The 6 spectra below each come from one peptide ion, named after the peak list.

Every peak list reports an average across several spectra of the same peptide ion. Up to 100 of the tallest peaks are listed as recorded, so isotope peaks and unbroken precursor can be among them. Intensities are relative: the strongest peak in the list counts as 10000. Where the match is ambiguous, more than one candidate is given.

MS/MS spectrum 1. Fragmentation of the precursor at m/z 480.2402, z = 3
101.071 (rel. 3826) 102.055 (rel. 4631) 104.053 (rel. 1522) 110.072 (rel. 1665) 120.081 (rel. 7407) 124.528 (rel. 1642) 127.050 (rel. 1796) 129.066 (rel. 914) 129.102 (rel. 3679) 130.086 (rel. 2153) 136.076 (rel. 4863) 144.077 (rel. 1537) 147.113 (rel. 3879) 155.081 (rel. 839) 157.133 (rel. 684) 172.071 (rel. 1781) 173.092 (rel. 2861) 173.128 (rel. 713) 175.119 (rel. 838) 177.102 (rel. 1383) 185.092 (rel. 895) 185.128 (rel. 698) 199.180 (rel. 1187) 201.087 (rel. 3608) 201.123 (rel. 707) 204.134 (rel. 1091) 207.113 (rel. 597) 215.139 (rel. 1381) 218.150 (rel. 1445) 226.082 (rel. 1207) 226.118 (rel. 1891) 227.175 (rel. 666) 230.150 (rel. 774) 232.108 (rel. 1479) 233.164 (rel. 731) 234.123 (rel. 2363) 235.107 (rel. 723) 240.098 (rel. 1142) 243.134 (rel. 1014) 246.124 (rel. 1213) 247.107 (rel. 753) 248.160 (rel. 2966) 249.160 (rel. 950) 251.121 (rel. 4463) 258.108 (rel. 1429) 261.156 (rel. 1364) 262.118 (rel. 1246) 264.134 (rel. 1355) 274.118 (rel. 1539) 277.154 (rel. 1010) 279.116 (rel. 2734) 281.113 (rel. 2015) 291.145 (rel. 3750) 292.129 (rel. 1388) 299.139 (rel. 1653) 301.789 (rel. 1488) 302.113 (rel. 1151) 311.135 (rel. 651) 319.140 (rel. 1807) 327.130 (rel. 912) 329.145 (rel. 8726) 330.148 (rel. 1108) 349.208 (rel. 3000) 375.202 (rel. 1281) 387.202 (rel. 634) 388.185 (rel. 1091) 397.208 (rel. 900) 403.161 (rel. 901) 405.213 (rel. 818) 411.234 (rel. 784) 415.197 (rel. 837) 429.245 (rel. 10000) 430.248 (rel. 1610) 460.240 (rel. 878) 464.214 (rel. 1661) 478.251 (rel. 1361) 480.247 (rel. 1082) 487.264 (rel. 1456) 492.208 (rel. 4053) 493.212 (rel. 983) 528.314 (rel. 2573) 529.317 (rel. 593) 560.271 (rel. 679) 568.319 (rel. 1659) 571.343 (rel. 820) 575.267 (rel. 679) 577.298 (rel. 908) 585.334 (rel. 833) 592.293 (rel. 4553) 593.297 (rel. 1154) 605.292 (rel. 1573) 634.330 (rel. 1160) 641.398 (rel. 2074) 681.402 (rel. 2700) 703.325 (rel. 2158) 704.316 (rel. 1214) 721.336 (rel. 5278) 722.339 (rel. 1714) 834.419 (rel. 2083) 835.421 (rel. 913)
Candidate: AEQYLLENETTK [99%]
Ions assigned:
  147.113 y1
  248.160 y2
  349.208 y3
  478.251 y4
  592.293 y5
  721.336 y6
  834.419 y7
  201.087 b2
  329.145 b3
  492.208 b4
  605.292 b5
  129.102 y1-H2O
  130.086 y1-NH3
  230.150 y2-H2O
  460.240 y4-H2O
  575.267 y5-NH3
  703.325 y6-H2O
  704.316 y6-NH3
  311.135 b3-H2O
  173.092 a2
  464.214 a4
  577.298 a5
  480.247 parent³⁺
  405.213 int. QYL
  101.071 Q immonium
  102.055 E immonium
  136.076 Y immonium
  249.160 y2+i
  330.148 b3+i
  493.212 b4+i
  593.297 y5+i
  722.339 y6+i
  835.421 y7+i

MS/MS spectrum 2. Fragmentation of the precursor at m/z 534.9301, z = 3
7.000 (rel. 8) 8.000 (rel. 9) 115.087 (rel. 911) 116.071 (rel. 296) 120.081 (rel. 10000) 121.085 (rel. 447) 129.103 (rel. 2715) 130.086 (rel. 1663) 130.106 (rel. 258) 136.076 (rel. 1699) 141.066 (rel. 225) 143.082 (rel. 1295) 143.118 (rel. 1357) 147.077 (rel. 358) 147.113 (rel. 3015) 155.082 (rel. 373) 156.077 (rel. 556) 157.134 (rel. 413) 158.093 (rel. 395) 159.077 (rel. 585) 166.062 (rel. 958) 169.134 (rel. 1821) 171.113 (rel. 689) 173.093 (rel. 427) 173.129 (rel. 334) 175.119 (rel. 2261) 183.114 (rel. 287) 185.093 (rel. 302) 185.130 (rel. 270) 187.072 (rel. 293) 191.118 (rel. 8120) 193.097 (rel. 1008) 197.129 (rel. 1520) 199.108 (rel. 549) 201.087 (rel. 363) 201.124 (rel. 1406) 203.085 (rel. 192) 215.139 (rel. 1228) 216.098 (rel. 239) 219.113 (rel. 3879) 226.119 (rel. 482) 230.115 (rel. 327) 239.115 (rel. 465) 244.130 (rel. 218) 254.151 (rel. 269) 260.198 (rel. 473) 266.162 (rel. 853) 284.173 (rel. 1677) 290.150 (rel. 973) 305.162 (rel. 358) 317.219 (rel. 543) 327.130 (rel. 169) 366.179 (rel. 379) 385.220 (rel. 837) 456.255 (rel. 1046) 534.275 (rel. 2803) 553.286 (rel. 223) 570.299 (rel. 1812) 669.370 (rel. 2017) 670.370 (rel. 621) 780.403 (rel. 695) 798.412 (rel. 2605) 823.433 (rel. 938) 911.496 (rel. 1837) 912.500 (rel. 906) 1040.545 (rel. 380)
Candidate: AFAASN(+0.98)ELEVNATHK [99%]
Ions assigned:
  147.113 y1
  284.173 y2
  385.220 y3
  456.255 y4
  570.299 y5
  669.370 y6
  798.412 y7
  911.496 y8
  1040.545 y9
  219.113 b2
  290.150 b3
  129.103 y1-H2O
  130.086 y1-NH3
  266.162 y2-H2O
  780.403 y7-H2O
  191.118 a2
  115.087 int. AA-CO
  141.066 int. AS-H2O
  143.082 int. AA
  155.082 int. AT-H2O
  159.077 int. AS
  173.093 int. AT
  230.115 int. AAS
  239.115 int. TH
  120.081 F immonium
  121.085 F immonium+i
  130.106 y1-H2O+i
  670.370 y6+i
  912.500 y8+i

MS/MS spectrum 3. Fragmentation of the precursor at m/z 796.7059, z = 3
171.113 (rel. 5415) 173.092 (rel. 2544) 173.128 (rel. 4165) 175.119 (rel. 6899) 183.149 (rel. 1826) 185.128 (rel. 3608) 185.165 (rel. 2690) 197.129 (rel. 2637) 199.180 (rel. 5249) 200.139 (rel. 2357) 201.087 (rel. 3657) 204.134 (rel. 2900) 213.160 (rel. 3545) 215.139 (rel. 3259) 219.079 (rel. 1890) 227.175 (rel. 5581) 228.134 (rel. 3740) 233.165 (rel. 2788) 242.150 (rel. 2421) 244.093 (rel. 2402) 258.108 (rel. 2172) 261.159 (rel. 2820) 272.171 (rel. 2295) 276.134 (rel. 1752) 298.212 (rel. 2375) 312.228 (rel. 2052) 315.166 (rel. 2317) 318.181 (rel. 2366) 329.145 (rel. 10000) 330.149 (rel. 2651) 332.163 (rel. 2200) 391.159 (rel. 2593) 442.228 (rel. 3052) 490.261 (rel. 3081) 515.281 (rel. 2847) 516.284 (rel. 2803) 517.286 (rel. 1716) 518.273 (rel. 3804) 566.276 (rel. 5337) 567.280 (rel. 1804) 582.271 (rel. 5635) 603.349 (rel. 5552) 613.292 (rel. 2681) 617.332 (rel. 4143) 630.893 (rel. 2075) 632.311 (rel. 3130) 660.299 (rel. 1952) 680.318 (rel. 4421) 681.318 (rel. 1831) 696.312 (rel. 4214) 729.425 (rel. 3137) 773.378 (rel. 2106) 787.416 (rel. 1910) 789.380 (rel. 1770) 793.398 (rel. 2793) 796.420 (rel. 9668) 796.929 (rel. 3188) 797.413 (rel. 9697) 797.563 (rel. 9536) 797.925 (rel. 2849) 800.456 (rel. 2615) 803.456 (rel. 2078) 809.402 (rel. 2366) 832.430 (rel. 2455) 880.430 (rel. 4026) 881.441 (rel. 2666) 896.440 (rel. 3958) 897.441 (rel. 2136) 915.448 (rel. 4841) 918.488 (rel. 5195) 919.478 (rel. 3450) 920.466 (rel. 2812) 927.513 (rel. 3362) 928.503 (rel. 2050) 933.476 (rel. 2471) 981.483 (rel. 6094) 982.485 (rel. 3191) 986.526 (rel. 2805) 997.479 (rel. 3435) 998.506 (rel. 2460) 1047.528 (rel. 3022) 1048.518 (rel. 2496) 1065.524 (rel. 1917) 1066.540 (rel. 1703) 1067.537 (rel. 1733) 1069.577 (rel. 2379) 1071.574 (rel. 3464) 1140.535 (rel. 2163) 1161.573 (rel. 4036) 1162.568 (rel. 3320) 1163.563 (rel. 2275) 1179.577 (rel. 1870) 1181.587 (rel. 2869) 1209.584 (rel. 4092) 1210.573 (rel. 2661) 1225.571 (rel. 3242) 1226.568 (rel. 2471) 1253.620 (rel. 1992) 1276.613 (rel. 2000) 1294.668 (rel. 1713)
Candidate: AEQISMIFQDPM(+15.99)TSLNPYMR [85%]; AEQISMIFQDPMTSLNPYM(+15.99)R [10%]
Ions assigned for the first candidate:
  175.119 y1
  566.276 y4
  680.318 y5
  793.398 y6
  880.430 y7
  981.483 y8
  1225.571 y10
  613.292 y10²⁺
  201.087 b2
  329.145 b3
  442.228 b4
  660.299 b6
  773.378 b7
  920.466 b8
  1048.518 b9
  1161.573 y10-CH4SO
  1276.613 y11-CH4SO
  173.092 a2
  632.311 a6
  315.166 int. SLN
  332.163 int. ISM
  391.159 int. FQD
  330.149 b3+i
  567.280 y4+i
  681.318 y5+i
  881.441 y7+i
  982.485 y8+i
  1162.568 y10-CH4SO+i
  1163.563 y10-CH4SO+2i
  1226.568 y10+i

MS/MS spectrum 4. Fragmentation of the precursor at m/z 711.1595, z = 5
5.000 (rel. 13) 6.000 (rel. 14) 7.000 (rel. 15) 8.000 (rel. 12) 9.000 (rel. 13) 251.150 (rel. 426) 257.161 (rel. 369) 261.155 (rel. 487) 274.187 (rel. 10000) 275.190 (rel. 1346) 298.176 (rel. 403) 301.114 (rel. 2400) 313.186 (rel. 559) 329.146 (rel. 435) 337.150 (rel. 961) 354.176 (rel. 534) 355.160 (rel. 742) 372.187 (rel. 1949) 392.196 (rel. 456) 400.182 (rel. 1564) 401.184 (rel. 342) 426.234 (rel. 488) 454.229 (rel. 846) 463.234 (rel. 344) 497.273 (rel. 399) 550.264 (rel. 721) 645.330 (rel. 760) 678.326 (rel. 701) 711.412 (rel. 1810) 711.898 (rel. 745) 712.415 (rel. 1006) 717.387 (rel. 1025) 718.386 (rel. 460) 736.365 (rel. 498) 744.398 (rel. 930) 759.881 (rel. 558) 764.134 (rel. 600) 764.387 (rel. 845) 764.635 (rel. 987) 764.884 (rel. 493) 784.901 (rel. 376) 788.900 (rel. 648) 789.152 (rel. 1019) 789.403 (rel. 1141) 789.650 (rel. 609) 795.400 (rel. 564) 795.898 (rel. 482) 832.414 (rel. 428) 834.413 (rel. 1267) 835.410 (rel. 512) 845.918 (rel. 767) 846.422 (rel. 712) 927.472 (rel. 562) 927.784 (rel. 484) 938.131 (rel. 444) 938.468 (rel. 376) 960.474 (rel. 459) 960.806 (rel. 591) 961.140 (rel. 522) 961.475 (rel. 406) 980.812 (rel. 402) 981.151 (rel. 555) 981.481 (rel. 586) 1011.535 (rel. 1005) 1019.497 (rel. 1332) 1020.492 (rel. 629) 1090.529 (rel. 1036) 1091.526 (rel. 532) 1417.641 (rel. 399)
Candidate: ADNVVLEN(+0.98)GGRLDVLTGHTATNTRVDDGGTLDVR [90%]
Ions assigned:
  274.187 y2
  717.387 y7
  832.414 y8
  759.881 y14²⁺
  795.400 y15²⁺
  845.918 y16²⁺
  980.812 y28³⁺
  301.114 b3
  400.182 b4
  257.161 y2-NH3
  372.187 y3-NH3
  313.186 int. NVV
  329.146 int. DNV
  275.190 y2+i
  401.184 b4+i
  718.386 y7+i
  795.898 y15²⁺+i
  846.422 y16²⁺+i
  981.151 y28³⁺+i
  981.481 y28³⁺+2i

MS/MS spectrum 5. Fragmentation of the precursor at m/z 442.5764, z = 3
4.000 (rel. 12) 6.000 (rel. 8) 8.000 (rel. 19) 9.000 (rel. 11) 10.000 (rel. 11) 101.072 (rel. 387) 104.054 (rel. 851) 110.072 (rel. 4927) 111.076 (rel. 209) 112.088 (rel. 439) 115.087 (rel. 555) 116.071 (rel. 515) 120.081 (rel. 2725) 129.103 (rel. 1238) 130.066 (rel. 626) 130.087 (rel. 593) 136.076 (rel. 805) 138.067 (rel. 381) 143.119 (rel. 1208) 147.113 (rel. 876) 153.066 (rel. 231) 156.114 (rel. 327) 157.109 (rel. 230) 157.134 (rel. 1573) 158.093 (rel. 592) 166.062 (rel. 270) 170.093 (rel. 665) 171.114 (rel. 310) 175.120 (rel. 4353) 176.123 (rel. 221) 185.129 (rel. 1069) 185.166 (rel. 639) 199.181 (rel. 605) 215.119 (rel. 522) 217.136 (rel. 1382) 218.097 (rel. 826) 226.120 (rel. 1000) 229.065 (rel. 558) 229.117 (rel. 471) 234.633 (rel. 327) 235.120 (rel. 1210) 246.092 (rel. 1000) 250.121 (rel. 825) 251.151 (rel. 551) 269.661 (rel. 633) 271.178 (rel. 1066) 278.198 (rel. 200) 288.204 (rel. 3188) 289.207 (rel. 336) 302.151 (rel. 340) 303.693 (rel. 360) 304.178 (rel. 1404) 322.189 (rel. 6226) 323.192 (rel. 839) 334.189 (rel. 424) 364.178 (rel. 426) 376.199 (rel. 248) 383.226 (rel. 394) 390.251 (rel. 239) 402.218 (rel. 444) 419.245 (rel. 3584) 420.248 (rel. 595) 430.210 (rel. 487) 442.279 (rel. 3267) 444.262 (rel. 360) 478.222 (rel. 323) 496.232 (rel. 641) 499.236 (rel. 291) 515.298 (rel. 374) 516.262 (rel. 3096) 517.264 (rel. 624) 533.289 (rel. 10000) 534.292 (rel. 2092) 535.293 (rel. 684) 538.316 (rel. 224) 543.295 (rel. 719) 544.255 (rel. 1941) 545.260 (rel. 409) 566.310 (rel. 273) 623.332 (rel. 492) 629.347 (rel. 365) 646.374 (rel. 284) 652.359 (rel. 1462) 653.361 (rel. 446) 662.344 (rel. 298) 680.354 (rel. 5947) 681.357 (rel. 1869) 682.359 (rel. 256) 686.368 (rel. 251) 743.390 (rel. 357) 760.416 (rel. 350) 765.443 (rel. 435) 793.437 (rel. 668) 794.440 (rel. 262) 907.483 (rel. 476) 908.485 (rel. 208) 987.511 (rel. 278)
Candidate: ALHPFGGINMIR [99%]
Ions assigned:
  175.120 y1
  288.204 y2
  533.289 y4
  646.374 y5
  760.416 y7
  185.129 b2
  322.189 b3
  419.245 b4
  566.310 b5
  623.332 b6
  680.354 b7
  793.437 b8
  907.483 b9
  157.109 y1-H2O
  158.093 y1-NH3
  271.178 y2-NH3
  402.218 y3-NH3
  516.262 y4-NH3
  629.347 y5-NH3
  686.368 y6-NH3
  743.390 y7-NH3
  987.511 y9-NH3
  304.178 b3-H2O
  662.344 b7-H2O
  157.134 a2
  538.316 a5
  652.359 a7
  765.443 a8
  143.119 int. GI-CO
  171.114 int. GI
  218.097 int. NM-CO
  235.120 int. HP
  246.092 int. NM
  251.151 int. LH
  302.151 int. PFG
  104.054 M immonium
  110.072 H immonium
  112.088 R-NH3 immonium
  120.081 F immonium
  111.076 H immonium+i
  176.123 y1+i
  289.207 y2+i
  323.192 b3+i
  420.248 b4+i
  517.264 y4-NH3+i
  534.292 y4+i
  535.293 y4+2i
  653.361 a7+i
  681.357 b7+i
  682.359 b7+2i
  794.440 b8+i
  908.485 b9+i

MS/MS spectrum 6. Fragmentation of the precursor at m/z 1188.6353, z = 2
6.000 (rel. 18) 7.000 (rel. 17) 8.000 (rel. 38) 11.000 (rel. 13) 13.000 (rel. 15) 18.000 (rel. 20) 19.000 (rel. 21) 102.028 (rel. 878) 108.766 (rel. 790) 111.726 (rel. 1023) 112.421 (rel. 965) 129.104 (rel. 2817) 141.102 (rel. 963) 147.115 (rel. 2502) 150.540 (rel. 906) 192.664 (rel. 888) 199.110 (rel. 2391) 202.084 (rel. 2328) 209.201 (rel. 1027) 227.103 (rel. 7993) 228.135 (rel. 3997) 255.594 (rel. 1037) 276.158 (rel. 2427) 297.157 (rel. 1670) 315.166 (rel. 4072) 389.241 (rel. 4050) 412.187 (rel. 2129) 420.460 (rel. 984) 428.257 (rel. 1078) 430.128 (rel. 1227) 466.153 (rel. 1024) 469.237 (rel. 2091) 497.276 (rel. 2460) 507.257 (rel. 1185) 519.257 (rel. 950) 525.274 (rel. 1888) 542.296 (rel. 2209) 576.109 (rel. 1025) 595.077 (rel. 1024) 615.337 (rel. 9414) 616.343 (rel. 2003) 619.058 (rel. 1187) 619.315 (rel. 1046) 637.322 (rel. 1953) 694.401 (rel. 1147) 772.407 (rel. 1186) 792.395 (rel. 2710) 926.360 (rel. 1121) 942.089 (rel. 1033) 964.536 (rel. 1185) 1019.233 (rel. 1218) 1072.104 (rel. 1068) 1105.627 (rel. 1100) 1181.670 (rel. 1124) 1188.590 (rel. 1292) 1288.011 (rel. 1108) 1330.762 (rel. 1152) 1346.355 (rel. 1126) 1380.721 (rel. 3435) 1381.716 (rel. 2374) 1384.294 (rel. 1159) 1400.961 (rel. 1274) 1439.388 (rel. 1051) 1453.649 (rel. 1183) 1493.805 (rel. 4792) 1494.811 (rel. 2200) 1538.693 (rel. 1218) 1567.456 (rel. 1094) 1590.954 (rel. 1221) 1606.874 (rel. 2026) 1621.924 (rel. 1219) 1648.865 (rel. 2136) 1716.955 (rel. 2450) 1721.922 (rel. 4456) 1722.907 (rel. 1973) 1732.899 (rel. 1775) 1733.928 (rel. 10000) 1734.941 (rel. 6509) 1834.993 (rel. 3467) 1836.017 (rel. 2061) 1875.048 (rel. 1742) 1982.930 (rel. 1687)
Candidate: AGVSNLLDILSAVTGQSIPELEK, carrying a sodium ion in place of a proton (+21.982 Da) at an undetermined site [99%]
Ions assigned:
  147.115 y1
  276.158 y2
  389.241 y3
  615.337 y5
  1721.922 y16
  1834.993 y17
  228.135 b3
  315.166 b4
  542.296 b6
  792.395 b8
  1648.865 b17
  129.104 y1-H2O
  297.157 b4-H2O
  412.187 b5-NH3
  525.274 b6-NH3
  428.257 int. SNLL
  469.237 int. PELE
  616.343 y5+i
  1722.907 y16+i
  1836.017 y17+i

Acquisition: The sample is from Escherichia coli. Fragmentation method: HCD.